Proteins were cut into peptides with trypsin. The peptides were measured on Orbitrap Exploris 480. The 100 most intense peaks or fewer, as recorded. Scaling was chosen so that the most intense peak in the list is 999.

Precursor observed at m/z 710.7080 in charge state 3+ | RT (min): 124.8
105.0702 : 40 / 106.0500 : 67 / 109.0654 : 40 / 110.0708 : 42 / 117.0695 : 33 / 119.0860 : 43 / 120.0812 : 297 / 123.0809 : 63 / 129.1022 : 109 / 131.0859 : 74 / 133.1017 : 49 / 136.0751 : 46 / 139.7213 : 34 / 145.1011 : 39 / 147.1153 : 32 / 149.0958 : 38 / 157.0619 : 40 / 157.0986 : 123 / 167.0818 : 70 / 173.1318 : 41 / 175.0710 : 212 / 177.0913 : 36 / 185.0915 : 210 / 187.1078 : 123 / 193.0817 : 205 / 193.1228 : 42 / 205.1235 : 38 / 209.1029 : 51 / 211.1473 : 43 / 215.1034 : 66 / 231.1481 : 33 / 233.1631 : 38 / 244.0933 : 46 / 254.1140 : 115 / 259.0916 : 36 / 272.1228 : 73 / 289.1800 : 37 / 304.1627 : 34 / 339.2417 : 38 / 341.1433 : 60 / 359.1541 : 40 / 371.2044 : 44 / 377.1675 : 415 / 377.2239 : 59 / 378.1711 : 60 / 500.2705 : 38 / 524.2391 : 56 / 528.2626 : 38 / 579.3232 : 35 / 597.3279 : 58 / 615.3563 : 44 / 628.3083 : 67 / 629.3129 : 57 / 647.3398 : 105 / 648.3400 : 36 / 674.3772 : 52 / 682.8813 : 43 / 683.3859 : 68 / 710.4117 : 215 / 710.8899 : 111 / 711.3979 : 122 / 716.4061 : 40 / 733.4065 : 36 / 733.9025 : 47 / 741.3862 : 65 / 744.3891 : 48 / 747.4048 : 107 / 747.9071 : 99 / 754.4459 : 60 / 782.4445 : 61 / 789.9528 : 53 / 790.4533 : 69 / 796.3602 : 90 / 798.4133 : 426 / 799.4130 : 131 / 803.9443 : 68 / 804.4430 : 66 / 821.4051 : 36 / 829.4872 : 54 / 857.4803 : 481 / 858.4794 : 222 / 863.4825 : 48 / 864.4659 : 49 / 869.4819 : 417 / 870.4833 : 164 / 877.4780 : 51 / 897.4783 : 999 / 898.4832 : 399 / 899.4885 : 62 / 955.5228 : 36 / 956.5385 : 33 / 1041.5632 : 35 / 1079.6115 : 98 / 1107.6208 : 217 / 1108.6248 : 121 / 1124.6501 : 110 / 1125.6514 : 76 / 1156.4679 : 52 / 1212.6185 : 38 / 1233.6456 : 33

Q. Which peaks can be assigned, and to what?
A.
- y1, 106.0500
- imm. F, 120.0812
- int GV-CO, 129.1022
- int GV, 157.0986
- int PS-H2O, 167.0818
- y2-H2O, 175.0710
- int PS, 185.0915
- a2, 187.1078
- y2, 193.0817
- b2, 215.1034
- int PSS-H2O, 254.1140
- int EE, 259.0916
- int PSS, 272.1228
- int PLK, 339.2417
- y4-H2O, 359.1541
- b3, 371.2044
- y4, 377.1675
- y4 M+1, 378.1711
- int LKEE, 500.2705
- y5, 524.2391
- int PLKEE, 597.3279
- b5, 628.3083
- b12-NH3^2, 674.3772
- b12^2, 682.8813
- b12^2 M+1, 683.3859
- int PLKEEL, 710.4117
- b6, 741.3862
- b13^2, 747.4048
- b13^2 M+1, 747.9071
- b7, 798.4133
- b7 M+1, 799.4130
- b14^2, 803.9443
- b14^2 M+1, 804.4430
- a8, 869.4819
- a8 M+1, 870.4833
- b15^2, 877.4780
- b8, 897.4783
- b8 M+1, 898.4832
- b8 M+2, 899.4885
- b10, 1107.6208
- b10 M+1, 1108.6248
- y11, 1233.6456

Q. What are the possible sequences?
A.
#1 DVRQELGVPLKEELFPSSS 0.99